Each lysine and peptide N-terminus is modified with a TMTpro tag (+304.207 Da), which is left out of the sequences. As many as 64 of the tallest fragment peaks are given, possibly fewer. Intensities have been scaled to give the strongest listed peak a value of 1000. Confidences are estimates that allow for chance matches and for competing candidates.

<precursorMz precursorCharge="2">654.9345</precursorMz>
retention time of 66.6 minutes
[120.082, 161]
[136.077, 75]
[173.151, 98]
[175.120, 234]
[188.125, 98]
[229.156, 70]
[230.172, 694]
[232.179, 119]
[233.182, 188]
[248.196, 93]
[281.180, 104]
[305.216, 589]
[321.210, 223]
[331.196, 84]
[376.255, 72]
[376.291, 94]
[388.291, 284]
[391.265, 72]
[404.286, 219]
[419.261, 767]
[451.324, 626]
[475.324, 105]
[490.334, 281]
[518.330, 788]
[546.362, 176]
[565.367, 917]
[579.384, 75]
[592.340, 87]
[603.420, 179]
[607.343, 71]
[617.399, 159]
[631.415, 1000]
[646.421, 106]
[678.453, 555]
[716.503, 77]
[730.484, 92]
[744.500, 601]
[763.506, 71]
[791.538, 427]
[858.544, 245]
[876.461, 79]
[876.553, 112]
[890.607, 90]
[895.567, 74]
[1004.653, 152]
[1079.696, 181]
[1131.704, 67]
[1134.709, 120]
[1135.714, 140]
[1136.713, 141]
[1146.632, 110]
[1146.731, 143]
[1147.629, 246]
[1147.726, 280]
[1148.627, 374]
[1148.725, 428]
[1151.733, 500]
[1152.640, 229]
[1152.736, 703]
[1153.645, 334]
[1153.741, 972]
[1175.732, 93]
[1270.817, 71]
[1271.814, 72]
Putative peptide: VAAALQK (90%)
Chemical formula: C47[13C]14H107N11[15N]4O15; Theoretical neutral mass: 1307.8422 Da; Mass error: +9.3 ppm; Backbone bonds with an ion: 6 of 6; Organism: Mus musculus
Peak identities: 451.324 [y1]; 305.216 [intact tag]; 858.544 [b6]; 404.286 [b1]; 546.362 [b3]; 617.399 [b4]; 646.421 [precursor-NH3 2+]; 475.324 [b2]; 376.291 [a1]; 730.484 [b5]; 579.384 [y2]; 763.506 [y4]

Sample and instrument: Species of origin: Mus musculus. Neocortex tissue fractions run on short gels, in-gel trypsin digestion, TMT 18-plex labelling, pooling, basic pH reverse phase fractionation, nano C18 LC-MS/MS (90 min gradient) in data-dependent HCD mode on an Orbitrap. Conditions of this sample: run type: fraction series; material: neocortex; fraction: basic pH fraction 20. The proteins underwent trypsin digestion. Setup: Orbitrap Exploris 480, HCD.